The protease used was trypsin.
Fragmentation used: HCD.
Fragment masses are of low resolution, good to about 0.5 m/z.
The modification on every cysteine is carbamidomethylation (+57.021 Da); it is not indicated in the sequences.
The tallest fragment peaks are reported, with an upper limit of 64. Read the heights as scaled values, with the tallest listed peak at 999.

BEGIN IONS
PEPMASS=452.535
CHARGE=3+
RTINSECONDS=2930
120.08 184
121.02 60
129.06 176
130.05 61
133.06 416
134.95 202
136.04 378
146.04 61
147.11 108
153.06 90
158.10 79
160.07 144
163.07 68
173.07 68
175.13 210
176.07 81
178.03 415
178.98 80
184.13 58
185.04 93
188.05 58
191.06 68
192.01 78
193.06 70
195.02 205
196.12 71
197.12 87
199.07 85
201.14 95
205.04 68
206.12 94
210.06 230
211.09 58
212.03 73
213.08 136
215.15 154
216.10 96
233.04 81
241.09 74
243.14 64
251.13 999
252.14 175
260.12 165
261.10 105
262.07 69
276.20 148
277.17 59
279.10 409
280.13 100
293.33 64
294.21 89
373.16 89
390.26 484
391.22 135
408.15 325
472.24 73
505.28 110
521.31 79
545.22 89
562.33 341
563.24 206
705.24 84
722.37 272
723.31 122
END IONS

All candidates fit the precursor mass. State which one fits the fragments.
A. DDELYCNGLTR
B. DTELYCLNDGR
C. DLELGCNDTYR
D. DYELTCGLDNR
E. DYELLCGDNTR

Option E: DYELLCGDNTR.

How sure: 99%
What each peak is: 136.04 -> imm(Y) | 158.10 -> y1-NH3 | 175.13 -> y1 | 251.13 -> a2 | 276.20 -> y2 | 279.10 -> b2 | 390.26 -> y3 | 391.22 -> y3 13C | 408.15 -> b3 | 505.28 -> y4 | 521.31 -> b4 | 545.22 -> y5-NH3 | 562.33 -> y5 | 722.37 -> y6 | 723.31 -> y6 13C